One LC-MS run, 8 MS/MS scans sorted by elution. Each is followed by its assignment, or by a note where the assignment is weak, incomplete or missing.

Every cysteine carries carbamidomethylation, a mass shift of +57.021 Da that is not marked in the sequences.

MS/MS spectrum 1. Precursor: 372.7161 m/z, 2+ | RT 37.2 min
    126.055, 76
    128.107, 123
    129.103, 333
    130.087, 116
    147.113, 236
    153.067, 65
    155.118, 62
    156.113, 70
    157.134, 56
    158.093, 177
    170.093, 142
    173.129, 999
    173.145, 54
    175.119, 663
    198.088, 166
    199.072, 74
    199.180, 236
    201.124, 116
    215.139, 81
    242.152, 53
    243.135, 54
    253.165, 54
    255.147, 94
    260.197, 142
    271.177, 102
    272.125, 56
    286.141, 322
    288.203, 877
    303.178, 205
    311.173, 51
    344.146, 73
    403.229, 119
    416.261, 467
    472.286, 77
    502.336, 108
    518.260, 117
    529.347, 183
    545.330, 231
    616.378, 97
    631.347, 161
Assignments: none
Best hit: no peptide assigned

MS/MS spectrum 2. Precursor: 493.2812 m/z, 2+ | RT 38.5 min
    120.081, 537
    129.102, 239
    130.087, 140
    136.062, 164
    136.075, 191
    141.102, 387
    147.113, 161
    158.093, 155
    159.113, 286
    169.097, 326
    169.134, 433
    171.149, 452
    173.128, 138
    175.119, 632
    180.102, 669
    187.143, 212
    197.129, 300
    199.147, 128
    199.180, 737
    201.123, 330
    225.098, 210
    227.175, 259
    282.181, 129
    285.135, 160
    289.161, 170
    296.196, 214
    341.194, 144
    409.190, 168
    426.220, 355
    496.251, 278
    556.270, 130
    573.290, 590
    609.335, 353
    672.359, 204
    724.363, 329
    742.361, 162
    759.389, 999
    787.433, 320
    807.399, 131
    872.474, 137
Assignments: 120.081 -> imm. F, 158.093 -> y1-17, 173.128 -> int. LS-28, 175.119 -> y1, 199.180 -> a2, 201.123 -> int. LS, 227.175 -> b2, 285.135 -> int. FH, 289.161 -> y2, 296.196 -> b3-18, 409.190 -> y3-17, 426.220 -> y3, 573.290 -> y4, 672.359 -> y5, 742.361 -> y6-17, 759.389 -> y6, 872.474 -> y7
Best hit: LLSVFHNR
Reliability: 0.99
Other contenders: n/a

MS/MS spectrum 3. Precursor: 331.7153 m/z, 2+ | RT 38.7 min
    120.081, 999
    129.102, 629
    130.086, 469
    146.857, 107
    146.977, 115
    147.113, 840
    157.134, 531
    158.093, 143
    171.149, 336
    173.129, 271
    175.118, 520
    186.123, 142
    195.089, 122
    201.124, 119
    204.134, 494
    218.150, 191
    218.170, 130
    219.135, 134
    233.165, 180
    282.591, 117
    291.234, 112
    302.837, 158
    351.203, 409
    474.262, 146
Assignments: none
Best hit: unassigned

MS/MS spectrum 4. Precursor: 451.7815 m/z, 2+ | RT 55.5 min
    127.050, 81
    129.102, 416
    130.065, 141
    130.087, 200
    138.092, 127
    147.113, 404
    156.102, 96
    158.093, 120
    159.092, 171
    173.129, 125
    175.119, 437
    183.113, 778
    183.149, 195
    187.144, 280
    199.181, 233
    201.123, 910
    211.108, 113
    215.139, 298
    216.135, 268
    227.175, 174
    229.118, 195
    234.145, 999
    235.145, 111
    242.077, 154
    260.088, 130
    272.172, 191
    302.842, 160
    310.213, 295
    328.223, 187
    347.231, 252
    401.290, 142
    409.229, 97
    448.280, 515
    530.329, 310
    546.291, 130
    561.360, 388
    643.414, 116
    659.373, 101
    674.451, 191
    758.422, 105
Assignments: 129.102 -> y1-18, 130.087 -> y1-17, 147.113 -> y1, 201.123 -> a2, 211.108 -> b2-18, 229.118 -> b2, 448.280 -> y4, 561.360 -> y5, 674.451 -> y6
Best hit: DLIISTIK
Reliability: 0.45
Other contenders: LLDISLTK (prob. 0.30)
The fragments do not clearly separate these candidates.

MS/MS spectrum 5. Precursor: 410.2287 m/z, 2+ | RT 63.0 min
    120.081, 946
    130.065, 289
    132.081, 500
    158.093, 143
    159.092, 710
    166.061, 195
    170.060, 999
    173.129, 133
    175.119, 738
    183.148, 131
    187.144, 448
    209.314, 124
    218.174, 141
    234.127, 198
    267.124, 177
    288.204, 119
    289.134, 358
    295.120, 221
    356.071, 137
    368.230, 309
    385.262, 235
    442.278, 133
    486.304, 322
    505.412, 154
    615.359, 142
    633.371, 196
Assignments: none
Best hit: no confident match

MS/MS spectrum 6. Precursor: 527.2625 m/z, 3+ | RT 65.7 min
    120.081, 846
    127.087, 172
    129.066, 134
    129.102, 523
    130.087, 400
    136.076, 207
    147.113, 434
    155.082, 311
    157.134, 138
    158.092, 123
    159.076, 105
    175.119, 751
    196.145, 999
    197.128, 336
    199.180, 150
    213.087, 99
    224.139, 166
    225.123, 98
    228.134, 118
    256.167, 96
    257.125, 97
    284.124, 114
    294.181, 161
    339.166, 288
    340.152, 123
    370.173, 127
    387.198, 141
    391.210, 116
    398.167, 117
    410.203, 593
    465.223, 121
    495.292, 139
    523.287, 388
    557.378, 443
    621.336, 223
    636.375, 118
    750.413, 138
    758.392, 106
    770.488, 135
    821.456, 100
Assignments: none
Best hit: unknown

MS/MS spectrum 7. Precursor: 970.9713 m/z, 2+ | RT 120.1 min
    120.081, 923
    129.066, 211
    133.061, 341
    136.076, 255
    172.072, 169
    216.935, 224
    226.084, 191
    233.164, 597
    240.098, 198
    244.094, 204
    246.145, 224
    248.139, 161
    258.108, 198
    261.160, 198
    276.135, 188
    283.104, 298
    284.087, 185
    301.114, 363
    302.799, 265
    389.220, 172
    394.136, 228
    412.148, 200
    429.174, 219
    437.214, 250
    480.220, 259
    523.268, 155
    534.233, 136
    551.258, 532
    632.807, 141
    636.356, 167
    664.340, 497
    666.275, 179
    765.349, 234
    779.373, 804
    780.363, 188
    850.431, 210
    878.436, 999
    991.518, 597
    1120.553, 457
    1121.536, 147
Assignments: none
Best hit: none found

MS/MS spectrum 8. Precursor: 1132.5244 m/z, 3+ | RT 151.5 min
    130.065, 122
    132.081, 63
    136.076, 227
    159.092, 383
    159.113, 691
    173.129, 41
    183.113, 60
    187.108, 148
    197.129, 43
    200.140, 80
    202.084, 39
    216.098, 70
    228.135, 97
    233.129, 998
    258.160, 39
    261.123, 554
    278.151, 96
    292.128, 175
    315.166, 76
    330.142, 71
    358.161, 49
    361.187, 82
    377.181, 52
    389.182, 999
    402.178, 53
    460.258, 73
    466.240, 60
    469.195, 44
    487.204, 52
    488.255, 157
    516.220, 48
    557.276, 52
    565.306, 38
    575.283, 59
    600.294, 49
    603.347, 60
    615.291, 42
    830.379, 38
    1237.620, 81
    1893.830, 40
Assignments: none
Best hit: unidentified

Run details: Species in the dataset: Candida albicans and Proteus mirabilis HI4320. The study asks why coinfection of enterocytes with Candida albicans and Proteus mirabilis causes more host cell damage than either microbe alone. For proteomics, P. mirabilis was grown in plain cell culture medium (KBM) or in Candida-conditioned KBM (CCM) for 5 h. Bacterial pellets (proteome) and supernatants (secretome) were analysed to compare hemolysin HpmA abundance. Recorded for this sample: strain: HI4320; medium: KBM cell culture medium; treatment: none (unconditioned medium); time: 5 h. Proteins were digested with trypsin. Note that the instrument was Q Exactive HF.